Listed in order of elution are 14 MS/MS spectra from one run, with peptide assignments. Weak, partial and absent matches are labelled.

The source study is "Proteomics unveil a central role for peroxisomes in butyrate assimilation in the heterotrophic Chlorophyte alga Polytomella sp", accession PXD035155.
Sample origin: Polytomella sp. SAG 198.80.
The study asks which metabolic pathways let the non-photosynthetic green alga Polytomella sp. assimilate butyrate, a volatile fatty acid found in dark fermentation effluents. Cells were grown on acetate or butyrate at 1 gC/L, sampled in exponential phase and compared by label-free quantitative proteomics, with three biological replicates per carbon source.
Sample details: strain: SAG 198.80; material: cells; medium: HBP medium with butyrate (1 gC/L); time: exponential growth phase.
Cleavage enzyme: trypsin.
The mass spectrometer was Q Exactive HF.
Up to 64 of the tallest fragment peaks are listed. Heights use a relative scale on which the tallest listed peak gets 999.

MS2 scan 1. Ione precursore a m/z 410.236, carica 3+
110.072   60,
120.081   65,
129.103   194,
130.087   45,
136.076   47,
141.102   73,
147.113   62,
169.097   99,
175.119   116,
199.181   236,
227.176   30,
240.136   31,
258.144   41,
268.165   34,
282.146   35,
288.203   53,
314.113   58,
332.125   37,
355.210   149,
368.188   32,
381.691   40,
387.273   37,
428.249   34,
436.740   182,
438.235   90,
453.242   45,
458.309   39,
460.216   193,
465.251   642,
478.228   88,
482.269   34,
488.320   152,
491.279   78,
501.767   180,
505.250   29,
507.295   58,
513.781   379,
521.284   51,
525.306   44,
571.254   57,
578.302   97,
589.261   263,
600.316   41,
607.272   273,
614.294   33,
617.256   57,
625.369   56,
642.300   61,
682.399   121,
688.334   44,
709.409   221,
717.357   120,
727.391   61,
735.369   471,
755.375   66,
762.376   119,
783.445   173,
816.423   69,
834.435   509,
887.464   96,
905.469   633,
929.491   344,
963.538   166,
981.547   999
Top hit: LIPAVKEW(+15.99)EK
Match confidence: likely
Assignments:
* 905.469 = y7
* 834.435 = y6
* 735.369 = y5
* 607.272 = y4
* 589.261 = y4-H2O
* 199.181 = a2
* 129.103 = y1-H2O
* 460.216 = y3-H2O
* 501.767 = y8++
* 717.357 = y5-H2O
* 887.464 = y7-H2O
* 478.228 = y3
* 816.423 = y6-H2O
* 147.113 = y1
* 453.242 = y7++
* 130.087 = y1-NH3
* 525.306 = internal-PAVKE
* 258.144 = y2-H2O
* 268.165 = internal-PAV
* 428.249 = internal-AVKE
* 368.188 = y5++
* 227.176 = b2

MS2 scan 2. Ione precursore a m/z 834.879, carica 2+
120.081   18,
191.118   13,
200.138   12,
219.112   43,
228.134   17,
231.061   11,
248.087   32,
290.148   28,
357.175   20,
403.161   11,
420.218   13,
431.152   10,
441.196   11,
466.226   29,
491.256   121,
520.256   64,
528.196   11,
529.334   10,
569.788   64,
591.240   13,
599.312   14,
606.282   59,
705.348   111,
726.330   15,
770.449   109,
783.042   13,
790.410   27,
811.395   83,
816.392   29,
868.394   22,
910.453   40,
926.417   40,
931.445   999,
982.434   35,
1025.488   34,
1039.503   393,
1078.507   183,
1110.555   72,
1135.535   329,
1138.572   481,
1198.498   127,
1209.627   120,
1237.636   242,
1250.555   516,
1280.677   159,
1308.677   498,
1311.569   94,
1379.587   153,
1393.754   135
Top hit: FAAEN(+0.98)GFPEVDASTGR
Match confidence: confident
Assignments:
* 931.445 = y9
* 1250.555 = y12
* 1135.535 = y11
* 1078.507 = y10
* 1379.587 = y13
* 491.256 = y5
* 705.348 = y7
* 606.282 = y6
* 219.112 = b2
* 466.226 = y9++
* 290.148 = b3
* 120.081 = imm(F)
* 591.240 = b6
* 191.118 = a2
* 420.218 = y4
* 441.196 = internal-PEVD

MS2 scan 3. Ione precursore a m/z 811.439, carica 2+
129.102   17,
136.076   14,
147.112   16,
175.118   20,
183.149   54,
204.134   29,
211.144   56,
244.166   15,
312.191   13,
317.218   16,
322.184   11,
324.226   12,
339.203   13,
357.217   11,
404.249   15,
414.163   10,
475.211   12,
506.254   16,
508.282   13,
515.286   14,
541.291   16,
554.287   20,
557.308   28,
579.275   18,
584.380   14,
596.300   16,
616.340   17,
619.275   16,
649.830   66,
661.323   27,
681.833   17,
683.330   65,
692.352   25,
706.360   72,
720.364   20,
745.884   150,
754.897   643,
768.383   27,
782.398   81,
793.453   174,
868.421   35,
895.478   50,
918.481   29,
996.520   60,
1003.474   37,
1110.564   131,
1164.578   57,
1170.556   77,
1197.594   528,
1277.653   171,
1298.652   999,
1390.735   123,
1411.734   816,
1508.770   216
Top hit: IPLTSNTIVEQSLGK and a sodium ion in place of a proton (+21.982 Da), position not fixed by the fragments
Match confidence: probable
Assignments:
* 1298.652 = y12
* 1411.734 = y13
* 754.897 = y14++
* 1197.594 = y11
* 1508.770 = y14
* 745.884 = y14-H2O++
* 1110.564 = y10
* 782.398 = y7
* 706.360 = y13++
* 649.830 = y12++
* 683.330 = y6
* 996.520 = y9
* 211.144 = b2
* 183.149 = a2
* 895.478 = y8
* 204.134 = y2
* 129.102 = y1-H2O
* 317.218 = y3
* 147.112 = y1
* 404.249 = y4
* 515.286 = y5-NH3
* 312.191 = internal-PLT
* 324.226 = b3

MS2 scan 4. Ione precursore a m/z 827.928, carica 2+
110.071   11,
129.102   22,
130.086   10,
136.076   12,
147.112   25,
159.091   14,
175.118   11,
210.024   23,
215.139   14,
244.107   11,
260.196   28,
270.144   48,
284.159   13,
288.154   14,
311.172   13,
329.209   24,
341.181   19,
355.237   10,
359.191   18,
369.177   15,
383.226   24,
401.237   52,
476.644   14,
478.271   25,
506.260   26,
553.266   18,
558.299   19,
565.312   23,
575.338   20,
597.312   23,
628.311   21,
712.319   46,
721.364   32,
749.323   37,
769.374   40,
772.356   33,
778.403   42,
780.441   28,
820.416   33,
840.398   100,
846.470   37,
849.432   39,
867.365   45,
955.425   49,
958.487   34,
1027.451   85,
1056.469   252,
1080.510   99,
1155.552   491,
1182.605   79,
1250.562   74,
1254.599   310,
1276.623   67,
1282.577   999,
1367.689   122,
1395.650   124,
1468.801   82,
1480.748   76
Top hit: VSTLVVTDAGDSDILK, carrying a sodium ion in place of a proton (+21.982 Da) at an undetermined site
Match confidence: probable
Assignments:
* 1282.577 = b13
* 1155.552 = y11
* 1254.599 = y12
* 1056.469 = y10
* 1395.650 = b14
* 1367.689 = y13
* 840.398 = y8
* 1080.510 = b11
* 401.237 = b4
* 955.425 = y9
* 270.144 = b3-H2O
* 778.403 = y15++
* 769.374 = y7
* 260.196 = y2
* 147.112 = y1
* 383.226 = b4-H2O
* 129.102 = y1-H2O
* 575.338 = y5
* 558.299 = y5-NH3
* 215.139 = internal-TL
* 288.154 = b3
* 130.086 = y1-NH3

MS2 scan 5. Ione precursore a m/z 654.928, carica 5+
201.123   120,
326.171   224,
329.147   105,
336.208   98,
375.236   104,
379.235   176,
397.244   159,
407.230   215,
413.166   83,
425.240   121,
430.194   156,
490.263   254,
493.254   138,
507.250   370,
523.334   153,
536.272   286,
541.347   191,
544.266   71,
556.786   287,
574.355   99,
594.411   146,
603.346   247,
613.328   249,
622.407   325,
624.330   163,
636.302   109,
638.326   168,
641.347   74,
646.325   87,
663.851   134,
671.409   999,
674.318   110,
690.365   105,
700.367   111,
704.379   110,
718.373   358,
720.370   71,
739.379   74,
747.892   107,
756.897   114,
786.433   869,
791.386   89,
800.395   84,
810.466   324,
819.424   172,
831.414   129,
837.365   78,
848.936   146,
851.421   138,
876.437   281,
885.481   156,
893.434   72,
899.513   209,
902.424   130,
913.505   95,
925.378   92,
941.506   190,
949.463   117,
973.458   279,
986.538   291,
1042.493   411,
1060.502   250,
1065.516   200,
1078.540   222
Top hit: VRPIGVMGMLDQGEGDDKLIAVHADDPEYK isolated at M+2
Match confidence: possible
Assignments:
* 622.407 = b6
* 810.466 = b8
* 536.272 = y4
* 941.506 = b9
* 523.334 = b5
* 594.411 = a6
* 336.208 = b3-NH3
* 837.365 = y7
* 893.434 = y16++

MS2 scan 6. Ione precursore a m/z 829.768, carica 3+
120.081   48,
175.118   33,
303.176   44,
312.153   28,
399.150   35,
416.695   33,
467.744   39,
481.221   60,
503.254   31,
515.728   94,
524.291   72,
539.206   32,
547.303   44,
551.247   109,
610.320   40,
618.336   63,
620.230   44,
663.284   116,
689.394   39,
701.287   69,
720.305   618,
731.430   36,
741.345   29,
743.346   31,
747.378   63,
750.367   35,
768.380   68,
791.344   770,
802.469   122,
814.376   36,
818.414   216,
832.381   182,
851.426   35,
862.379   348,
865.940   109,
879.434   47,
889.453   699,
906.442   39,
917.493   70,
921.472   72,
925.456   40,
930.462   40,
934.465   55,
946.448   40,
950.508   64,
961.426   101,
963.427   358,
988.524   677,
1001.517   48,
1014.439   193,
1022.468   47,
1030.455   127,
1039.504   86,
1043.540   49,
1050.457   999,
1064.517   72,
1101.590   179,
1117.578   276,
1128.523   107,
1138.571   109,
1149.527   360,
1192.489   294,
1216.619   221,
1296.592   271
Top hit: QTVANLQAALDDKEADLQATLTR isolated at M+2
Match confidence: likely
Could also be: QTVANLQ(+0.98)AALDDKEADLQATLTR isolated at M+1 - unlikely
The extra dalton could be deamidation or an isotope peak.
Assignments (best match):
* 988.524 = y9
* 1117.578 = y10
* 802.469 = y7
* 865.940 = y16++
* 921.472 = y17-NH3++
* 917.493 = y8
* 1043.540 = y19++
* 610.320 = b6-NH3
* 689.394 = y6
* 175.118 = y1
* 312.153 = b3-NH3

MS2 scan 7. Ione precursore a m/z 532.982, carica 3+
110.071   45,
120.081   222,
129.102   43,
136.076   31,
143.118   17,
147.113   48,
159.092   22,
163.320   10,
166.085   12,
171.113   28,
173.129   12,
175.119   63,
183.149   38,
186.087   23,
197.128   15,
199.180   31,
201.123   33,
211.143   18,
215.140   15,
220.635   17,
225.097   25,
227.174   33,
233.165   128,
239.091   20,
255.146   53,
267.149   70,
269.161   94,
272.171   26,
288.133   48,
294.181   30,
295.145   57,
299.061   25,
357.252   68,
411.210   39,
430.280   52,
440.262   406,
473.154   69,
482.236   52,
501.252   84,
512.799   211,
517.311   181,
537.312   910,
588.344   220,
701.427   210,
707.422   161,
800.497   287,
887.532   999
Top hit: FLTPLHSVIASLAAR isolated at M+1
Match confidence: confident
Assignments:
* 887.532 = y9
* 800.497 = y8
* 120.081 = imm(F)
* 588.344 = y6
* 512.799 = y10++
* 701.427 = y7
* 517.311 = y5
* 233.165 = a2
* 175.119 = y1
* 430.280 = y4
* 110.071 = imm(H)
* 183.149 = internal-PL-CO
* 201.123 = internal-SL
* 225.097 = internal-HS
* 211.143 = internal-PL
* 215.140 = internal-LT
* 197.128 = internal-LT-H2O
* 173.129 = internal-SL-CO

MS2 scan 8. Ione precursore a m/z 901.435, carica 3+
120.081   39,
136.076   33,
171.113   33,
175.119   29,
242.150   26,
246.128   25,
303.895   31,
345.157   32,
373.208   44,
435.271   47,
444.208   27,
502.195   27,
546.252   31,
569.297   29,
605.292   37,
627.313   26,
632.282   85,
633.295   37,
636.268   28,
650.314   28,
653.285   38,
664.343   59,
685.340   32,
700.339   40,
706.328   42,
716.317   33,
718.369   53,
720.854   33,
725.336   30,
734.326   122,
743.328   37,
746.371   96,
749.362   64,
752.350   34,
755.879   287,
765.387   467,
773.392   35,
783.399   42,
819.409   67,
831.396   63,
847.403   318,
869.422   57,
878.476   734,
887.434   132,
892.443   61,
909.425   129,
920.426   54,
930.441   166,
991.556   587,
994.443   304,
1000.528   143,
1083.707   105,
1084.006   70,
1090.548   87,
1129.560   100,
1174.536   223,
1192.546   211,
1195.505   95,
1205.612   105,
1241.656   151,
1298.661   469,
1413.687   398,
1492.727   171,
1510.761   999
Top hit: FSQSFHLM(+15.99)PTPN(+0.98)GSYIITNDIFR
Match confidence: probable
Assignments:
* 1510.761 = y13
* 878.476 = y7
* 991.556 = y8
* 1298.661 = y11
* 765.387 = y6
* 1413.687 = y12
* 847.403 = b7
* 994.443 = b8
* 755.879 = y13++
* 1174.536 = b10-H2O
* 1192.546 = b10
* 1492.727 = y13-H2O
* 930.441 = b8-CH4SO
* 1241.656 = y10
* 734.326 = b6
* 819.409 = a7
* 664.343 = y5
* 435.271 = y3
* 706.328 = a6
* 120.081 = imm(F)
* 716.317 = b6-H2O
* 136.076 = imm(Y)
* 345.157 = b3-H2O
* 546.252 = b9++
* 569.297 = y9-NH3++
* 175.119 = y1
* 444.208 = internal-ITND

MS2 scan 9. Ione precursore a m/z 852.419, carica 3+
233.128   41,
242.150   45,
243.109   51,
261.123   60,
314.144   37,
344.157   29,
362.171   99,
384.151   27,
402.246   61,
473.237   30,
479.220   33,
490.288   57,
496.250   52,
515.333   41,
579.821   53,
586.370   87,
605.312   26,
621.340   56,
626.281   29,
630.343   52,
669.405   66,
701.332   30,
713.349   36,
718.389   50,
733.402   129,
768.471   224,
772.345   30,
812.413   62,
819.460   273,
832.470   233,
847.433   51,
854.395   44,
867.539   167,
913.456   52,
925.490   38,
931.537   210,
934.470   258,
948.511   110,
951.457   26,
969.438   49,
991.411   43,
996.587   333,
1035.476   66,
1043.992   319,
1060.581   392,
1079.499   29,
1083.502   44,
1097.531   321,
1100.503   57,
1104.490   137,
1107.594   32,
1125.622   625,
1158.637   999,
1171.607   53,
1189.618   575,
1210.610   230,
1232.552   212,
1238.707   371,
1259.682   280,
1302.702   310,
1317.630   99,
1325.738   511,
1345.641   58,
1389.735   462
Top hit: AAVLNPSEANDQILYSELDTLEK plus a sodium ion in place of a proton (+21.982 Da), site not determined
Match confidence: probable
Assignments:
* 1097.531 = y9
* 1043.992 = y18++
* 934.470 = y8
* 1210.610 = y10
* 1232.552 = b12
* 1104.490 = b11
* 1317.630 = a13
* 1035.476 = y18-NH3++
* 1345.641 = b13
* 490.288 = y4
* 847.433 = y7
* 718.389 = y6
* 242.150 = b3
* 605.312 = y5

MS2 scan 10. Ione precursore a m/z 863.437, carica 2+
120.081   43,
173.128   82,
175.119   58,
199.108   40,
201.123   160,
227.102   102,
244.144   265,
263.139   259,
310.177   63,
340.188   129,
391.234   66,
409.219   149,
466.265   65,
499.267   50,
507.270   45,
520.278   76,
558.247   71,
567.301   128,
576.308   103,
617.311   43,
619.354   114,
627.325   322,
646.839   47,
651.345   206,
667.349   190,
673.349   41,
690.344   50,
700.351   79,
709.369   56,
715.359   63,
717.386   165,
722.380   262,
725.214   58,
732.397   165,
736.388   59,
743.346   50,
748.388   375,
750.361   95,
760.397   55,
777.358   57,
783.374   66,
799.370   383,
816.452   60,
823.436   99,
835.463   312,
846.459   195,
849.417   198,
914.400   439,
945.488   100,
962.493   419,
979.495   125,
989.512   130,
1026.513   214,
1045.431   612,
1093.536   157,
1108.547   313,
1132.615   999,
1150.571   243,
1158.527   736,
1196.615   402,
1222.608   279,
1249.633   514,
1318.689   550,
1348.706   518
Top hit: TAAVWGLFM(+15.99)GVSSNLR isolated at M+1
Match confidence: possible
Assignments:
* 1132.615 = y11-CH4SO
* 1318.689 = y12-CH4SO
* 1196.615 = y11
* 1026.513 = y9
* 846.459 = b8
* 732.397 = y7
* 576.308 = y5
* 175.119 = y1
* 120.081 = imm(F)

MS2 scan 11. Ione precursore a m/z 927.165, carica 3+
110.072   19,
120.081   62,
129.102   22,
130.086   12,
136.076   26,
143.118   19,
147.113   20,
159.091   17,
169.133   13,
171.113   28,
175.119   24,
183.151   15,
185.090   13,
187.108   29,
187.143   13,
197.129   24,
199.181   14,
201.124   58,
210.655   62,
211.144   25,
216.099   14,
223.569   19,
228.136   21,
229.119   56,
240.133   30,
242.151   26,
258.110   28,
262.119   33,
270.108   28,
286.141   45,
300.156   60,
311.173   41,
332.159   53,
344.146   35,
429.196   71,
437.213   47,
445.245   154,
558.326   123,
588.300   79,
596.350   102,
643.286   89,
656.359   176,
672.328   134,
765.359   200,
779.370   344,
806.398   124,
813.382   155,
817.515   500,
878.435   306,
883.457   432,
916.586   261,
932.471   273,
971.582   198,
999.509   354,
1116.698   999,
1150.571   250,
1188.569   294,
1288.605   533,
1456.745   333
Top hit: VEAEKVEDVSSDFNITVVPSFIILK isolated at M+1
Match confidence: probable
Assignments:
* 1116.698 = y10
* 1288.605 = b12
* 817.515 = y7
* 999.509 = b9
* 916.586 = y8
* 656.359 = b6
* 445.245 = internal-PSFI
* 558.326 = internal-PSFII
* 429.196 = b4
* 120.081 = imm(F)
* 300.156 = b3
* 201.124 = a2
* 229.119 = b2
* 332.159 = internal-PSF
* 344.146 = internal-VED
* 262.119 = internal-FN
* 187.108 = internal-VS
* 197.129 = internal-VP
* 129.102 = y1-H2O
* 228.136 = internal-NI
* 147.113 = y1
* 185.090 = internal-PS
* 187.143 = y3++
* 169.133 = internal-VP-CO
* 130.086 = y1-NH3

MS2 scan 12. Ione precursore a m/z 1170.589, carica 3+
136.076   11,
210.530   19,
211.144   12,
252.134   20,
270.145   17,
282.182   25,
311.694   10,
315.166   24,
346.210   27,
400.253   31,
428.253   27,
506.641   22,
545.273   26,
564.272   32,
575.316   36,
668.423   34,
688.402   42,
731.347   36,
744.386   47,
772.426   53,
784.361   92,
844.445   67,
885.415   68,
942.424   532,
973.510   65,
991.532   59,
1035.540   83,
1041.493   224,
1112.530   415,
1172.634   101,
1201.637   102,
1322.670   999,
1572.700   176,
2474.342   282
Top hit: LSNIFLTSDISNLPATYSSYPLAVGTGYW(+31.99)AQK
Match confidence: possible
Assignments:
* 1322.670 = y12
* 942.424 = y8
* 1112.530 = y10
* 1041.493 = y9
* 784.361 = y6
* 885.415 = y7
* 973.510 = b9-H2O
* 772.426 = b7-NH3
* 688.402 = b6
* 575.316 = b5
* 564.272 = y4
* 400.253 = a4
* 428.253 = b4
* 346.210 = y3
* 282.182 = internal-LPA
* 315.166 = b3
* 252.134 = internal-PAT-H2O
* 270.145 = internal-PAT
* 211.144 = internal-LP
* 136.076 = imm(Y)

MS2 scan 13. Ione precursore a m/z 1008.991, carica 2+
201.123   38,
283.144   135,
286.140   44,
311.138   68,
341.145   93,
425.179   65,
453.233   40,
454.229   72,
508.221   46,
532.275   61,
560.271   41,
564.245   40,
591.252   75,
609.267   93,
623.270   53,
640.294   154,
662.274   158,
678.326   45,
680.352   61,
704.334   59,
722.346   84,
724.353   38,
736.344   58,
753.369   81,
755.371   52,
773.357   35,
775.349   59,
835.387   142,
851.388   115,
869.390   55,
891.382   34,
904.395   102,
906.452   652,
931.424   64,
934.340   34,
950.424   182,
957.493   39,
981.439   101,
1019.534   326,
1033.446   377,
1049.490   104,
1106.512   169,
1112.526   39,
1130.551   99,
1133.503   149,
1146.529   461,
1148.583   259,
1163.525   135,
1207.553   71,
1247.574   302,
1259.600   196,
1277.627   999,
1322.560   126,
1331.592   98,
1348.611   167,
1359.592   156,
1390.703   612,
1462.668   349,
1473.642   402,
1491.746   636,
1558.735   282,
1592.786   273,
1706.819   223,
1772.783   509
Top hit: FYNTTIEELPENIADLI with a sodium ion in place of a proton (+21.982 Da); the site is not settled
Match confidence: probable
Assignments:
* 1277.627 = y11
* 906.452 = y8
* 1491.746 = y13
* 1390.703 = y12
* 1772.783 = b15
* 1019.534 = y9
* 1592.786 = y14
* 1148.583 = y10
* 1706.819 = y15
* 1259.600 = y11-H2O
* 662.274 = internal-PENIAD(+21.98)
* 283.144 = a2
* 851.388 = b7-H2O
* 981.439 = b8-NH3
* 1130.551 = y10-H2O
* 609.267 = b5-H2O
* 341.145 = internal-PEN
* 722.346 = b6-H2O
* 454.229 = internal-LPEN
* 311.138 = b2
* 425.179 = b3
* 680.352 = y6
* 869.390 = b7
* 508.221 = b4-H2O
* 453.233 = y4

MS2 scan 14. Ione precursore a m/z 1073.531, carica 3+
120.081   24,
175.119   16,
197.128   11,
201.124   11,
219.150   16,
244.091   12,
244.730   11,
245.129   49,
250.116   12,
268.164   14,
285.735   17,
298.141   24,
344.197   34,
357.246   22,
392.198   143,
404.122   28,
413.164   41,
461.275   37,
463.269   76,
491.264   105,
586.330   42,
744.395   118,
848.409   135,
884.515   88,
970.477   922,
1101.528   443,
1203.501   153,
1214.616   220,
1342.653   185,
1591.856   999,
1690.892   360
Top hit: DTVDC(+57.02)QPSVSGGILVFVTGALMPEGESNPLK isolated at M+1
Match confidence: possible
Assignments:
* 970.477 = y9
* 1101.528 = y10
* 1214.616 = y11
* 1342.653 = y13
* 1203.501 = b12
* 744.395 = y7
* 413.164 = b4-H2O
* 404.122 = internal-DC(+57.02)Q
* 298.141 = b3-H2O
* 120.081 = imm(F)
* 357.246 = y3
* 201.124 = internal-TV